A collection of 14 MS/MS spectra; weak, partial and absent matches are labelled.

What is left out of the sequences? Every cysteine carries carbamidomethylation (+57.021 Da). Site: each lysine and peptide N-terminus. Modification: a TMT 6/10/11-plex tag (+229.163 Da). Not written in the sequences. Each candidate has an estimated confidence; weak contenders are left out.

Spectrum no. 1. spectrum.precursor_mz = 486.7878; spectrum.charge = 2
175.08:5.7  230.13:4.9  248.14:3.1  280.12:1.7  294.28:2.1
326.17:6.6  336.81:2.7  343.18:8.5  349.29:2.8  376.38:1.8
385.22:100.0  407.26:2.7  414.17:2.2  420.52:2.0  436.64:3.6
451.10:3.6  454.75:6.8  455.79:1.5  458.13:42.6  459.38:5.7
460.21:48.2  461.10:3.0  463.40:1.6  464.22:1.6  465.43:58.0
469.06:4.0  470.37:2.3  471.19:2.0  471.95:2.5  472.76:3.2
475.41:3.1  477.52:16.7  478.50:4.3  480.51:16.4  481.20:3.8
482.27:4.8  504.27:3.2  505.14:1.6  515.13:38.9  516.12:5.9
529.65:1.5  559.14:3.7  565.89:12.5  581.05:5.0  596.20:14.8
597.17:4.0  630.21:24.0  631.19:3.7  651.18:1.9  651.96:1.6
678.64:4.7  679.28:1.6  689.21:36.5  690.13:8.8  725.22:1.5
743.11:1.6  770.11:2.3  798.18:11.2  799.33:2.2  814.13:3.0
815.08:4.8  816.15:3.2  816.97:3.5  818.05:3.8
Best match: LDTAPAR (0.55)
Fragment matches: y1 175.08; y4 414.17; y5 515.13; b2 458.13; b3 559.14; b6 798.18; b1 or y3 343.18; y6 or b4 630.21; p-H2O²⁺ 477.52; y5+i 516.12; b6+i 799.33

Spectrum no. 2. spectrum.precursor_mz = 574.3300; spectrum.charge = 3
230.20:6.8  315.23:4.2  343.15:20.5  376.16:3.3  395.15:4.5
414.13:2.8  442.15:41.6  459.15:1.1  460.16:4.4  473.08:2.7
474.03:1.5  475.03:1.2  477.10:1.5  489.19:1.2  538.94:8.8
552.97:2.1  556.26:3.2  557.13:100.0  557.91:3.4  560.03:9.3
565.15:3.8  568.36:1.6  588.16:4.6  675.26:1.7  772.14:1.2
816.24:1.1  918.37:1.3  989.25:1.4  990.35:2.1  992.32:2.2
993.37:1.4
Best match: not identified

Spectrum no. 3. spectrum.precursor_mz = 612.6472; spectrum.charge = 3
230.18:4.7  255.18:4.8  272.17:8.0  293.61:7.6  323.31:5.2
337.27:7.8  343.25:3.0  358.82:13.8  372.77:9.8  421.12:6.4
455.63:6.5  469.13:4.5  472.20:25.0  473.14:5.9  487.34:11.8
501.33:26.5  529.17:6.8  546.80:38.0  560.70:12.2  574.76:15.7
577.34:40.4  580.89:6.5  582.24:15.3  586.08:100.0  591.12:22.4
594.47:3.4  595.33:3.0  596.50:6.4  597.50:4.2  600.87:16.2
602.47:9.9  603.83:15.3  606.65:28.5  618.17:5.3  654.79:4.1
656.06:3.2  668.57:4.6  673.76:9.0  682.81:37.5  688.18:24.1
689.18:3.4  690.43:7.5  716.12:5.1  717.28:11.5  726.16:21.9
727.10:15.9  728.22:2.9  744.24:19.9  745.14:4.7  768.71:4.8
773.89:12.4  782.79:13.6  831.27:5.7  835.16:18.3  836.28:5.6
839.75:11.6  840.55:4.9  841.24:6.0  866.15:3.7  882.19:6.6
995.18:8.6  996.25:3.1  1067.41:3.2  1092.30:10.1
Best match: unidentified

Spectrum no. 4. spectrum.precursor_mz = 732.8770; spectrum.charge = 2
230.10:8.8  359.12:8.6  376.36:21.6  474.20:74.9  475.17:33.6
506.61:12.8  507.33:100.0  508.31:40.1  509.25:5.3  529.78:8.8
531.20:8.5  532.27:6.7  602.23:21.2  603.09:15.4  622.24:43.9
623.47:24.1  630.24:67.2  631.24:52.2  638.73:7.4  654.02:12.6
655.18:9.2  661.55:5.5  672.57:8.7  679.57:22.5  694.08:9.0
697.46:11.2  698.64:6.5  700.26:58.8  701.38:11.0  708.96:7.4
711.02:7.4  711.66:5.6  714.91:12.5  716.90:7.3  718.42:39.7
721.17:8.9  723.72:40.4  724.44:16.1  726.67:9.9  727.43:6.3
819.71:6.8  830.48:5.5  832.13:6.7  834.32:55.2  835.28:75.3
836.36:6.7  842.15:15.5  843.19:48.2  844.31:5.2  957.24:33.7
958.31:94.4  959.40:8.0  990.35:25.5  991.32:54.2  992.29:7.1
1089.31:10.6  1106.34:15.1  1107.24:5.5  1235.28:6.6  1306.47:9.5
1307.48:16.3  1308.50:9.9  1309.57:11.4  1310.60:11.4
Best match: EDGVPDDMK via the M+1 peak (0.90)
Residues whose order the peaks leave open: P5-D6
Fragment matches: y1 376.36; y2 507.33; y3 622.24; y5 834.32; y7 990.35; b1 359.12; b2 474.20; b3 531.20; b4 630.24; b6 842.15; b7 957.24; a4 602.23; p-H2O²⁺ 723.72; y2+i 508.31

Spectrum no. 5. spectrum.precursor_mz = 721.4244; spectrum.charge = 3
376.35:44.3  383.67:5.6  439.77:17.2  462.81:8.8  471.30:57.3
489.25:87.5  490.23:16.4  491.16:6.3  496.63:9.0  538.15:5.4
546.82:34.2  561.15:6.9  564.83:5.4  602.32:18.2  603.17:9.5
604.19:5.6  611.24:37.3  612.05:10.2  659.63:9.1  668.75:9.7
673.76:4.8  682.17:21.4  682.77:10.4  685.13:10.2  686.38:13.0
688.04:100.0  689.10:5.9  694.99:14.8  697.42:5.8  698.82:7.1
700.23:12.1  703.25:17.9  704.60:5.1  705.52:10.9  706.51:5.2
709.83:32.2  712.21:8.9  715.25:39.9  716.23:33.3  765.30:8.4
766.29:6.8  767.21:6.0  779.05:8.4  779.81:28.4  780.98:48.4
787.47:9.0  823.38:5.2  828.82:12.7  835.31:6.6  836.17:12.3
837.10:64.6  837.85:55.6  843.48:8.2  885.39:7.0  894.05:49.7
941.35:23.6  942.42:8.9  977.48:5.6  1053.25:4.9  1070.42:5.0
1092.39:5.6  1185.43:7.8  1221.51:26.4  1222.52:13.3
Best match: not identified

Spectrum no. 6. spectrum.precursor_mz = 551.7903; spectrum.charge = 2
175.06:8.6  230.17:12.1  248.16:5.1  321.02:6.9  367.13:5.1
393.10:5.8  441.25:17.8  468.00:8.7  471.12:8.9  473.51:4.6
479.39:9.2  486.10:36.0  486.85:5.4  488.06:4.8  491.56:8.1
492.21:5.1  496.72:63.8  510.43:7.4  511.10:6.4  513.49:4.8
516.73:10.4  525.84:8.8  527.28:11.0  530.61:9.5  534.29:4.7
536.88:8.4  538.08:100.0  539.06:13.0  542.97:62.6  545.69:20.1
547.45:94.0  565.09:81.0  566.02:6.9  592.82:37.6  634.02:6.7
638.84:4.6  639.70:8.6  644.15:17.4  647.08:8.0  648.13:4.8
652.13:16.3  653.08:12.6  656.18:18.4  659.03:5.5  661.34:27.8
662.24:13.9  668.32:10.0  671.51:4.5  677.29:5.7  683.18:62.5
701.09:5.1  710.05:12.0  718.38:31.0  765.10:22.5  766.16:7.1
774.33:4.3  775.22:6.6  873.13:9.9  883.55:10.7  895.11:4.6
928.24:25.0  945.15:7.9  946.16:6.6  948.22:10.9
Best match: YGDSLYR (0.75)
Fragment matches: y1 175.06; y4 538.08; y5 653.08; y6 710.05; b1 393.10; b3 565.09; b4 652.13; b5 765.10; b6 928.24; y2-NH3 321.02; b4-H2O 634.02; p-H2O²⁺ 542.97; y4+i 539.06; b3+i 566.02; b5+i 766.16

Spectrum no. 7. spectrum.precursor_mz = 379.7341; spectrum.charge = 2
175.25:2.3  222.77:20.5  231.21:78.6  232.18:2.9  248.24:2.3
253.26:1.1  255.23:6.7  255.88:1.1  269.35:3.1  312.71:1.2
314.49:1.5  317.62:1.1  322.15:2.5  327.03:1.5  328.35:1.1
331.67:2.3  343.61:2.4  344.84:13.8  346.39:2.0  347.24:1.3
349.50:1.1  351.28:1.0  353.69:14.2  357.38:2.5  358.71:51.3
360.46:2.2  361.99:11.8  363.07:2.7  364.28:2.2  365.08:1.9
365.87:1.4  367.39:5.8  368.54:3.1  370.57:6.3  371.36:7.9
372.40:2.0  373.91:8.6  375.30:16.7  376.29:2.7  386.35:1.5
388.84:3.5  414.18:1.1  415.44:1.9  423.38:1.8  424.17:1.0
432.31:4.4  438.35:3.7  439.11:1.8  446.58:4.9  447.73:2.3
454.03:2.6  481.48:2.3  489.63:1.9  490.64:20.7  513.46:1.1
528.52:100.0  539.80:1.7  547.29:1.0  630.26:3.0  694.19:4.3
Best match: not identified

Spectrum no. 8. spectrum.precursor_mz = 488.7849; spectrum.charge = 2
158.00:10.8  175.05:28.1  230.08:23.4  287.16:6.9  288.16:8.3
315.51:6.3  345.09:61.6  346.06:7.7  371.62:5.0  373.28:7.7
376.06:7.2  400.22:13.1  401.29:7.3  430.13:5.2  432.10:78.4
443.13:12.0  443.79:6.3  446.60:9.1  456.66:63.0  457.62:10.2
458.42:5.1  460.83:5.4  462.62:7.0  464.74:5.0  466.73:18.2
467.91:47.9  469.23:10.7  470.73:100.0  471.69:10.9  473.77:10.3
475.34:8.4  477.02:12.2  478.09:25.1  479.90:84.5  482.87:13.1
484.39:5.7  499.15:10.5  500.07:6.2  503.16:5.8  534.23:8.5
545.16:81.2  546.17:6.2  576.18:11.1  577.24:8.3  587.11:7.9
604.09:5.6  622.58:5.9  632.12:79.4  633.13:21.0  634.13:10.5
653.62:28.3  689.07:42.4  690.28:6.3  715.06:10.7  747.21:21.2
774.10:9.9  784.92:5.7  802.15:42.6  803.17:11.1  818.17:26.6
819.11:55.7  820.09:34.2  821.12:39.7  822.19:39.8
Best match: none found

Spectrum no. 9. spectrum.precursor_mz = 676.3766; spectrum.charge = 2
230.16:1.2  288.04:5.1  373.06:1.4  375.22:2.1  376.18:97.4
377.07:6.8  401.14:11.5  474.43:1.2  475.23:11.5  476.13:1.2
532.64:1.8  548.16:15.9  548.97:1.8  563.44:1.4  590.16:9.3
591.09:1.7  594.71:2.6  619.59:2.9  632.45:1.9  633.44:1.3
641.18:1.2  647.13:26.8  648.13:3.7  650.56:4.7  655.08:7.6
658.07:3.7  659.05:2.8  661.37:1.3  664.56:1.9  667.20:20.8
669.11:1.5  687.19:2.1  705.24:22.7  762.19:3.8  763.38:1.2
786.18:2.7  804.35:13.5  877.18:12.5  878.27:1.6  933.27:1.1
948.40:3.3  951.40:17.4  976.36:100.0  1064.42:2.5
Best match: no peptide assigned

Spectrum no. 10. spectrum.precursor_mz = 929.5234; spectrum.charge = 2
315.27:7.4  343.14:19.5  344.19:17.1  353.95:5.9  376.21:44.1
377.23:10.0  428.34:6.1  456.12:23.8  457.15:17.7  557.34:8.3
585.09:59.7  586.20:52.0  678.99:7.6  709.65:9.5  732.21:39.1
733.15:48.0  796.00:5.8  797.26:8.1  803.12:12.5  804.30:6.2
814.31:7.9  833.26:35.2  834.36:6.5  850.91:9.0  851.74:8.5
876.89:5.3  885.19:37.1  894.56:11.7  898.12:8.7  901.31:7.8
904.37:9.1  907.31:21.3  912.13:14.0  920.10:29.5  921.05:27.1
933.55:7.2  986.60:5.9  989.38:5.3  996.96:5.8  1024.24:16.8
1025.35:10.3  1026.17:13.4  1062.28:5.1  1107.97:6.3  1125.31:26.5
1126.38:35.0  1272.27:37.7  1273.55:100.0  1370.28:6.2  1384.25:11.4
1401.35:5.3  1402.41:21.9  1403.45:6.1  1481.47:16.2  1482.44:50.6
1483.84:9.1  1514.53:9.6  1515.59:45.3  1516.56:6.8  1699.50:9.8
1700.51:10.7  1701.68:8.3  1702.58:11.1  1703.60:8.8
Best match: unknown

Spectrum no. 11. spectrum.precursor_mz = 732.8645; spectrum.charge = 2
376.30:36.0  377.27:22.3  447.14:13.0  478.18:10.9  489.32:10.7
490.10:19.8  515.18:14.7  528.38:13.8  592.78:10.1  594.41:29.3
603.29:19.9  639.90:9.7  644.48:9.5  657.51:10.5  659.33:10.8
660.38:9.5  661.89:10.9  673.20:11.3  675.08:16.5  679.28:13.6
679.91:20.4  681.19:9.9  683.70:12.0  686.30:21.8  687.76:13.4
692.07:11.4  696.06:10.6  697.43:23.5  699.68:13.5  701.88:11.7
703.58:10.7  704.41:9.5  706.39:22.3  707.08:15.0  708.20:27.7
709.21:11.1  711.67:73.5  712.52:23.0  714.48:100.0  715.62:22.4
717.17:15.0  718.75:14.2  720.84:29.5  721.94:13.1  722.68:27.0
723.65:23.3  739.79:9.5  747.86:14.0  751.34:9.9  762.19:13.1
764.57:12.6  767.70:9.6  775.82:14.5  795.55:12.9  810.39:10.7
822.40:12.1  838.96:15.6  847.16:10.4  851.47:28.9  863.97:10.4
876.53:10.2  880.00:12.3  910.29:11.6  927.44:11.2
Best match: no reliable match

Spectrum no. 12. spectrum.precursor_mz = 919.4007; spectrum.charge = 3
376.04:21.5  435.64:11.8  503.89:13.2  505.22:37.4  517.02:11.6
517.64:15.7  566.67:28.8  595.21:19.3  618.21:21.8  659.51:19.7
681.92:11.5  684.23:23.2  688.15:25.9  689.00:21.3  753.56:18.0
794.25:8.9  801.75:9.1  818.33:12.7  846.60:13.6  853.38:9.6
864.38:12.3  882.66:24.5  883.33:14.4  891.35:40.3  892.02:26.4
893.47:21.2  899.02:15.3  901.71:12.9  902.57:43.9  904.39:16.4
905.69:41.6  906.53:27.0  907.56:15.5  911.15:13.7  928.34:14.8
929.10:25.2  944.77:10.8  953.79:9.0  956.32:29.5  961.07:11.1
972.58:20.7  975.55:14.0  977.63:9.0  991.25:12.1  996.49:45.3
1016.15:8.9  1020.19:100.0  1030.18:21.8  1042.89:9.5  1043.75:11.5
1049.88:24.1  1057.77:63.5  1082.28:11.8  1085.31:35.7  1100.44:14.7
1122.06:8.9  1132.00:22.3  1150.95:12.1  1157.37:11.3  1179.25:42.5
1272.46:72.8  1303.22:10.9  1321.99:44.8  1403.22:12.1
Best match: unidentified

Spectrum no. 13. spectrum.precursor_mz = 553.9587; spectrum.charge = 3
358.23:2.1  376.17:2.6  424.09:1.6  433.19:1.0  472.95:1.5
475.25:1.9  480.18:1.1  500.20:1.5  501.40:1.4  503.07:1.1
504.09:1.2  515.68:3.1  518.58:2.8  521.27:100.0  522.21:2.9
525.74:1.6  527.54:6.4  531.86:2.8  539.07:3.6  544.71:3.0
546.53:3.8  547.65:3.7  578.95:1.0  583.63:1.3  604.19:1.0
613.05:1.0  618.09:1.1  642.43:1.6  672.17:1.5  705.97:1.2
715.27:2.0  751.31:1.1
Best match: SNS(+79.97)LPHPAGGGK (0.45) / S(+79.97)NSLPHPAGGGK (0.20)
Same sequence; the site is what is uncertain.
Fragment matches under the best match: y1 376.17; y6 715.27; y9²⁺ 531.86; p-H3PO4³⁺ 521.27

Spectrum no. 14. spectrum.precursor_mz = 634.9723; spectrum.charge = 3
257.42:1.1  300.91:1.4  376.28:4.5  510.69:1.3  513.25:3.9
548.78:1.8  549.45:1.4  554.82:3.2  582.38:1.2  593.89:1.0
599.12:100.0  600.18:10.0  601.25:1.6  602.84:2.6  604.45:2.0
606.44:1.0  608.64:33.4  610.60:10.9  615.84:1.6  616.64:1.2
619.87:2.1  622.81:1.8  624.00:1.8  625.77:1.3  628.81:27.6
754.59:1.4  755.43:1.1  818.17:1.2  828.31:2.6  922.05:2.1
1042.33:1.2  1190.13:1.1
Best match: unassigned

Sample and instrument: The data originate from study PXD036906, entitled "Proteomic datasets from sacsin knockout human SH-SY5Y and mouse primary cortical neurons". organism=Mus musculus. Proteolysis: trypsin. The spectra were recorded with CID fragmentation. Fragments were measured at unit resolution, so match them within 0.5 m/z.